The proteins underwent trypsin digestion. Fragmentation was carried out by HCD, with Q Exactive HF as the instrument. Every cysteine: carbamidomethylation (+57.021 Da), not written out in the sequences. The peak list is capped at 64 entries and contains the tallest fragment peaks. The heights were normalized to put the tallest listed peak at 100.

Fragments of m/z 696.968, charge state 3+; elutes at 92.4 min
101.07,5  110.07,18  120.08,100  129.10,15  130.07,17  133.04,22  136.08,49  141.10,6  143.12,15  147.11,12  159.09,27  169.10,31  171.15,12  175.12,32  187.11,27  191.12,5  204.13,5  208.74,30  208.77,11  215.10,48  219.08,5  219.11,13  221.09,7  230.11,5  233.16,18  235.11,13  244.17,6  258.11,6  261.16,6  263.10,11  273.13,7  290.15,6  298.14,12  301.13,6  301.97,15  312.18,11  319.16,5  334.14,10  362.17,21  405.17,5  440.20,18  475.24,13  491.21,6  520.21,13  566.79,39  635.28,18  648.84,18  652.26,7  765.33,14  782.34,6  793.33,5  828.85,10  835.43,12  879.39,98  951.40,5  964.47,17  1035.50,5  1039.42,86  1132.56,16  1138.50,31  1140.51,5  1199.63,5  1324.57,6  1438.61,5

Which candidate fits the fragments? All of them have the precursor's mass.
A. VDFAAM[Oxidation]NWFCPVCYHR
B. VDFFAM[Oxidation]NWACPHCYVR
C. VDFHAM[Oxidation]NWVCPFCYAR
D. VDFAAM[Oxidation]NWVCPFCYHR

Candidate D.

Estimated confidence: 0.99
Interpreted peaks: {"110.07": "imm(H)", "120.08": "imm(F)", "133.04": "imm(C(cam))", "136.08": "imm(Y)", "159.09": "imm(W)", "175.12": "y1", "187.11": "a2", "191.12": "internal FA-CO", "215.10": "b2", "219.08": "internal AM[Oxidation]", "219.11": "internal FA", "235.11": "internal DF-CO", "263.10": "internal DF", "273.13": "internal NW-CO", "290.15": "internal FAA", "301.13": "internal NW", "312.18": "y2", "334.14": "internal DFA", "362.17": "b3", "440.20": "y6^2+", "475.24": "y3", "520.21": "y7^2+", "635.28": "y4", "765.33": "b7", "782.34": "y5", "793.33": "y11^2+", "828.85": "y12^2+", "879.39": "y6", "951.40": "b8", "1039.42": "y7", "1138.50": "y8", "1324.57": "y9", "1438.61": "y10"}